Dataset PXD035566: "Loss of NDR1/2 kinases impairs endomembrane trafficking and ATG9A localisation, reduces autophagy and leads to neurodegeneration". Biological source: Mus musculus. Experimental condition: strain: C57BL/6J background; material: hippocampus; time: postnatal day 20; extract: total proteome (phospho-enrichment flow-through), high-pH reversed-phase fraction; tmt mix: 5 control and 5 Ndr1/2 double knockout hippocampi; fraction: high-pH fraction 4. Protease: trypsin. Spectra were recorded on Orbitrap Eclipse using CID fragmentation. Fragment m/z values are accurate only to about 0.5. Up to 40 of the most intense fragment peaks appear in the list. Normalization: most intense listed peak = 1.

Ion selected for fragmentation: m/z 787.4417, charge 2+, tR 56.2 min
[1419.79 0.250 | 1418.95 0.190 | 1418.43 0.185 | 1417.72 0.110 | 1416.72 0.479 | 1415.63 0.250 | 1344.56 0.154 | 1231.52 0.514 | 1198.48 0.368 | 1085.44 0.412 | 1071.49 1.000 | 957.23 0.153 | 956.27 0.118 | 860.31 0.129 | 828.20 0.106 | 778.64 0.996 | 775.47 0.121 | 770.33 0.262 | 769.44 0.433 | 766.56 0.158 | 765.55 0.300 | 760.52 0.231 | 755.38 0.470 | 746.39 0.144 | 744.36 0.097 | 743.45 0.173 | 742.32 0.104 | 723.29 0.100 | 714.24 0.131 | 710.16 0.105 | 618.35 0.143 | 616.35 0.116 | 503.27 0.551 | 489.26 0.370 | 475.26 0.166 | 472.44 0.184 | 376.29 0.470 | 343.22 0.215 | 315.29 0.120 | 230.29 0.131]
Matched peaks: 1071.49 y7; 778.64 prec-H2O 2+; 503.27 b2; 1231.52 y8; 376.29 y1; 1085.44 b7; 489.26 y2; 1198.48 b8; 343.22 b1; 475.26 a2; 746.39 y4; 618.35 y3; 714.24 b4; 860.31 y5; 315.29 a1; 956.27 b6; 616.35 y8 2+; 828.20 b5
Leading candidate: (+229.16)-LC(+57.02)PNNQEIK(+229.16)
Conf.: 0.99
Precursor error: -0.7 ppm | Share of listed intensity explained: 57% | Backbone bonds with an ion: 7 of 8 | Source protein: Protein TANC1 (Tanc1, Q0VGY8) | Position in protein: 1396-1404 | Taxon: Mus musculus | Order not fixed by the main ion series: P3-N4